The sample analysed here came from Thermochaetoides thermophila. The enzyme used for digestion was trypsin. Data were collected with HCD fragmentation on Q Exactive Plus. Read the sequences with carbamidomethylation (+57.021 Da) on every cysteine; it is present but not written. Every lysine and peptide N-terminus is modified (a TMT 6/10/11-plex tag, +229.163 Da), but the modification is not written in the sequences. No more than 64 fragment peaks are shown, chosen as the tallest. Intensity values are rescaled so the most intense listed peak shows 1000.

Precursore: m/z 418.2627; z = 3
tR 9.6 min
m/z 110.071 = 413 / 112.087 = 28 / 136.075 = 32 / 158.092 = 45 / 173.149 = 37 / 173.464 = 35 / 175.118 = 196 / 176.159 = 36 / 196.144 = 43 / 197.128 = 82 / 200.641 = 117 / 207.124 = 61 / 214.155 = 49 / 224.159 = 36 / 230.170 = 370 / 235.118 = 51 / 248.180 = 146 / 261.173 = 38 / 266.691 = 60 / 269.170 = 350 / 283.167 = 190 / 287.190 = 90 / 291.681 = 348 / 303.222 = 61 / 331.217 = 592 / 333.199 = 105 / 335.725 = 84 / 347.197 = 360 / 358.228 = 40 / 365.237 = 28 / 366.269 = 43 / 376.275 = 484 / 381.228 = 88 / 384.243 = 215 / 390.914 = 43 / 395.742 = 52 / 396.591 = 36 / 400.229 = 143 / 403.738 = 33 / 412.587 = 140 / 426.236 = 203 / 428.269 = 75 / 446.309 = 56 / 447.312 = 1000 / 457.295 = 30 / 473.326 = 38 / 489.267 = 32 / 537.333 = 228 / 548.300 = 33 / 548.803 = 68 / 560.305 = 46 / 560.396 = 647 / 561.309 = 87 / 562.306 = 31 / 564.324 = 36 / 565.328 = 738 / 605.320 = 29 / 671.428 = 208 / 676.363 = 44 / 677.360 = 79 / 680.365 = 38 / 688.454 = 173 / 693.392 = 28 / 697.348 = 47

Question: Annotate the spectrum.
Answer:
  447.312 y2+
  565.328 b3+
  560.396 y3+
  331.217 b1+
  376.275 y1+
  110.071 imm H
  230.170 cleaved tag
  347.197 b4++
  537.333 a3+
  671.428 y4-NH3+
  283.167 b3++
  688.454 y4+
  412.587 parent-NH3+++
  428.269 b2+
  207.124 int PH-CO
  303.222 a1+
  235.118 int PH
  676.363 b4-NH3+
  224.159 y2++
  403.738 b5++
  693.392 b4+

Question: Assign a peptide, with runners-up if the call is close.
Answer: TPHQLAK, very strong

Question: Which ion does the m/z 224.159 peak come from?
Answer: m/z 224.159, ion y2++, the last 2 residues (AK), charge 2+.

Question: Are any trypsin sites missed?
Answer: No site was missed.

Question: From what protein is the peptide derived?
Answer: THUMP domain-containing protein (CTHT_0048500, G0SB11, Chaetomium thermophilum), residues 23 to 29.

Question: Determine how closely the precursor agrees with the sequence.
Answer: The theoretical value, m/z 418.2641, yields a relative error of -3.4 ppm.